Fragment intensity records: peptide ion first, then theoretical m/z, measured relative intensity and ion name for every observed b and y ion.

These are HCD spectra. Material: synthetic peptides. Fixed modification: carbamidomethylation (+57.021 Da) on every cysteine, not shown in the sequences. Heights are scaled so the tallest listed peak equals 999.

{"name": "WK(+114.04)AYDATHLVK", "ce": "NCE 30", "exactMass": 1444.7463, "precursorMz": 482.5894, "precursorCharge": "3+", "mz": [147.113, 246.181, 248.666, 299.190, 334.708, 359.265, 389.680, 392.222, 429.224, 473.753, 496.324, 500.262, 509.272, 544.251, 597.372, 600.793, 630.341, 650.328, 663.325, 668.409, 778.352, 783.436, 849.389, 946.499, 950.437, 1017.536, 1087.496], "RelativeIntensity": [869, 360, 480, 250, 470, 380, 100, 200, 260, 509, 679, 330, 899, 659, 579, 350, 390, 140, 110, 609, 340, 999, 180, 380, 220, 210, 40], "ann": ["y1", "y2", "y4++", "y5++", "y6++", "y3", "b5++", "y7++", "b2", "y8++", "y4", "b3", "y9++", "b8++", "y5", "b9++", "y10++", "b10++", "b4", "y6", "b5", "y7", "b6", "y8", "b7", "y9", "b8"]}

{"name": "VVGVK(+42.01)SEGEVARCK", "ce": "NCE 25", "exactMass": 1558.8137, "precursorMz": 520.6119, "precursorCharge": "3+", "mz": [199.144, 256.166, 518.248, 603.301, 652.835, 681.346, 730.880, 1035.489], "RelativeIntensity": [90, 20, 40, 120, 30, 999, 100, 10], "ann": ["b2", "b3", "y9++", "y10++", "y11++", "y12++", "y13++", "y9"]}

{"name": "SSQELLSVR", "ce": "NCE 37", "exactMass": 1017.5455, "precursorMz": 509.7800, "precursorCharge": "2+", "mz": [175.071, 175.119, 274.187, 303.130, 361.219, 432.173, 466.264, 474.303, 545.257, 587.388, 716.430, 844.489, 931.521], "RelativeIntensity": [200, 370, 120, 60, 779, 110, 10, 899, 10, 939, 999, 340, 20], "ann": ["b2", "y1", "y2", "b3", "y3", "b4", "y8++", "y4", "b5", "y5", "y6", "y7", "y8"]}

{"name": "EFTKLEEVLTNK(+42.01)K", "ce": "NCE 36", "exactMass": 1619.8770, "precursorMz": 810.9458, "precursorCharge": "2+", "mz": [147.113, 277.118, 317.218, 378.166, 431.261, 532.309, 619.345, 622.366, 645.393, 744.461, 746.424, 748.388, 873.504, 877.430, 976.499, 1002.547, 1115.631], "RelativeIntensity": [300, 360, 999, 60, 599, 679, 240, 70, 509, 230, 80, 70, 230, 50, 90, 380, 819], "ann": ["y1", "b2", "y2", "b3", "y3", "y4", "b5", "y10++", "y5", "y6", "y12++", "b6", "y7", "b7", "b8", "y8", "y9"]}

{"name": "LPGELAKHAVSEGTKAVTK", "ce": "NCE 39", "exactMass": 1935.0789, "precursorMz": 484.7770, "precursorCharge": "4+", "mz": [147.113, 211.144, 248.160, 268.166, 273.684, 347.229, 352.719, 397.208, 409.895, 417.240, 418.266, 460.756, 510.292, 513.967, 545.809, 546.361, 575.988, 608.339, 614.338, 647.409, 678.386, 704.430, 713.904, 770.446, 833.473, 920.505, 1019.573, 1090.610, 1227.669], "RelativeIntensity": [999, 150, 659, 160, 40, 210, 220, 330, 240, 30, 430, 240, 150, 90, 160, 150, 160, 130, 260, 50, 130, 270, 80, 70, 120, 430, 180, 130, 70], "ann": ["y1", "b2", "y2", "b3", "y5++", "y3", "y7++", "b4", "y12+++", "y8++", "y4", "y9++", "b5", "y15+++", "y11++", "y5", "y17+++", "y18+++", "y12++", "y6", "y13++", "y7", "y14++", "y15++", "y8", "y9", "y10", "y11", "y12"]}

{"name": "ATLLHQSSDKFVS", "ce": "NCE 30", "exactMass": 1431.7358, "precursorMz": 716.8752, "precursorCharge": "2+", "mz": [106.050, 173.092, 205.118, 286.176, 352.187, 399.260, 477.238, 480.282, 517.749, 536.319, 541.285, 574.291, 595.309, 614.820, 630.833, 664.354, 682.341, 751.410, 769.373, 838.442, 897.431, 953.469, 1034.490, 1081.564, 1147.574, 1228.632, 1260.658], "RelativeIntensity": [30, 150, 110, 150, 40, 70, 20, 30, 180, 230, 230, 40, 30, 999, 40, 879, 30, 100, 90, 60, 70, 370, 190, 240, 60, 50, 30], "ann": ["y1", "b2", "y2", "b3", "y3", "b4", "b9++", "y4", "y9++", "b5", "b10++", "y10++", "y5", "b11++", "y11++", "b12++", "y6", "b7", "y7", "b8", "y8", "b9", "y9", "b10", "y10", "b11", "y11"]}

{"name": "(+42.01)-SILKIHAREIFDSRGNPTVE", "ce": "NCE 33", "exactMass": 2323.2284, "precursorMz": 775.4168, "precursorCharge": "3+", "mz": [148.060, 243.134, 247.129, 348.177, 356.218, 445.229, 481.301, 545.822, 597.397, 602.364, 733.412, 734.456, 760.379, 795.897, 859.427, 864.427, 920.969, 940.510, 974.454, 985.016, 1039.561, 1041.558, 1121.522, 1465.816], "RelativeIntensity": [250, 470, 170, 30, 200, 140, 50, 100, 110, 50, 140, 60, 80, 210, 609, 679, 999, 160, 80, 959, 100, 470, 110, 40], "ann": ["y1", "b2", "y2", "y3", "b3", "y4", "b8++", "b9++", "b5", "b10++", "b12++", "b6", "y13++", "y14++", "y8", "y15++", "y16++", "b16++", "y9", "y17++", "b18++", "y18++", "y10", "b12"]}

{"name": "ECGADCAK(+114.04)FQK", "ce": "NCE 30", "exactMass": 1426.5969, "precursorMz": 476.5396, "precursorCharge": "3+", "mz": [147.113, 275.171, 290.081, 332.692, 347.102, 368.211, 418.139, 422.240, 448.226, 505.740, 541.258, 569.769, 664.378, 693.197, 735.415, 895.445, 1010.472], "RelativeIntensity": [929, 260, 160, 90, 170, 130, 80, 999, 340, 360, 430, 410, 909, 110, 779, 240, 220], "ann": ["y1", "y2", "b2", "y4++", "b3", "y5++", "b4", "y3", "y6++", "y7++", "y8++", "y9++", "y4", "b6", "y5", "y6", "y7"]}

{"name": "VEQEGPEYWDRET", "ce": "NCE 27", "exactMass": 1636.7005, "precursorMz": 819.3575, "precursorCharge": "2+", "mz": [229.118, 357.177, 405.209, 486.219, 520.236, 543.241, 548.241, 576.751, 705.302, 706.315, 769.336, 869.379, 932.400, 998.421, 1095.474, 1118.479, 1152.496, 1281.538, 1389.607, 1409.597], "RelativeIntensity": [280, 270, 120, 140, 719, 60, 90, 40, 180, 539, 50, 330, 60, 70, 529, 70, 999, 410, 30, 140], "ann": ["b2", "b3", "y3", "b4", "y4", "b5", "y8++", "y9++", "y11++", "y5", "b7", "y6", "b8", "y7", "y8", "b9", "y9", "y10", "b11", "y11"]}

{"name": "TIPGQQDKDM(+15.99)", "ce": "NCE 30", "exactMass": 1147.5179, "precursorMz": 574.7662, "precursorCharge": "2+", "mz": [166.053, 215.139, 281.080, 409.175, 467.700, 524.202, 652.261, 780.319, 837.341, 934.393], "RelativeIntensity": [20, 50, 20, 20, 999, 20, 20, 10, 60, 170], "ann": ["y1", "b2", "y2", "y3", "y8++", "y4", "y5", "y6", "y7", "y8"]}

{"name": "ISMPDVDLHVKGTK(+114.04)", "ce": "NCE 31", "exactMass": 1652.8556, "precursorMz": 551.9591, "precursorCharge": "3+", "mz": [201.123, 261.156, 362.203, 419.225, 448.769, 547.320, 555.817, 613.330, 646.388, 661.857, 727.377, 770.893, 783.447, 896.531, 1011.558, 1110.627, 1225.654, 1322.706], "RelativeIntensity": [140, 100, 20, 60, 40, 100, 80, 70, 60, 999, 230, 220, 80, 40, 60, 30, 20, 30], "ann": ["b2", "y1", "y2", "y3", "y7++", "y4", "y9++", "y10++", "y5", "y11++", "y12++", "y13++", "y6", "y7", "y8", "y9", "y10", "y11"]}